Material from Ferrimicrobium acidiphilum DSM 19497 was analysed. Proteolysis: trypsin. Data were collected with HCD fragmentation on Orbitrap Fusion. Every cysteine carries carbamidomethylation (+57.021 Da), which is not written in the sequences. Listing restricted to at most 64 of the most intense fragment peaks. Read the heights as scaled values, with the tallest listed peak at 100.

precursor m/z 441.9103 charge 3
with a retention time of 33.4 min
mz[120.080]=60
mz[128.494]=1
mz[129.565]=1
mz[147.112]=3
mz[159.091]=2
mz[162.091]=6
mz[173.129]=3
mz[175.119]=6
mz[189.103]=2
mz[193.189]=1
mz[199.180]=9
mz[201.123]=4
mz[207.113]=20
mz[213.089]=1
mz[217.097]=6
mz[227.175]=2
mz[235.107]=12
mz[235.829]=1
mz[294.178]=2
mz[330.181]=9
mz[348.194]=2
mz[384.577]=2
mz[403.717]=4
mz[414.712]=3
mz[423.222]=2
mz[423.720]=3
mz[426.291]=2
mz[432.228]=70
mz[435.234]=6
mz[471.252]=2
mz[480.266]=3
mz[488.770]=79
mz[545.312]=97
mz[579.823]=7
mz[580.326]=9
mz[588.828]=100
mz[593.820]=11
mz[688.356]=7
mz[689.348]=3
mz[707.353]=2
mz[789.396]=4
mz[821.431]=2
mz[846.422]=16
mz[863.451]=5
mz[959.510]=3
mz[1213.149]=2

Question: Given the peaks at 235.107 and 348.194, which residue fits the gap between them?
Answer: Here the gap is 113.087, a match for leucine or isoleucine (L/I) with its residue mass of 113.084.

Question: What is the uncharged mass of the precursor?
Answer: (m/z − 1.00728) × 3 = 1322.709 Da.

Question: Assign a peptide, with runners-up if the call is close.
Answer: FSLIGTGGRPYR
Conf.: very high

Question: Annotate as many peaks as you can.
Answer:
mz,ion
120.080,immonium F
173.129,int SL-CO
175.119,y1
199.180,int LI-CO
201.123,int SL
207.113,a2
217.097,b2-H2O
227.175,int LI
235.107,b2
330.181,b3-H2O
348.194,b3
403.717,y7^2
423.222,y8-H2O^2
423.720,y8-NH3^2
432.228,y8^2
435.234,y3
488.770,y9^2
545.312,y10^2
579.823,y11-H2O^2
580.326,y11-H2O^2 M+1
588.828,y11^2
688.356,y6-NH3
789.396,y7-NH3
846.422,y8-NH3
863.451,y8
959.510,y9-NH3

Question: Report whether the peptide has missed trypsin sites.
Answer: No, none.

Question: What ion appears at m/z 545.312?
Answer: At m/z 545.312: y10^2, corresponding to the last 10 residues (LIGTGGRPYR), charge 2+.

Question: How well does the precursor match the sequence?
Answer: Since the calculated m/z is 441.9104, the error works out to -0.3 ppm.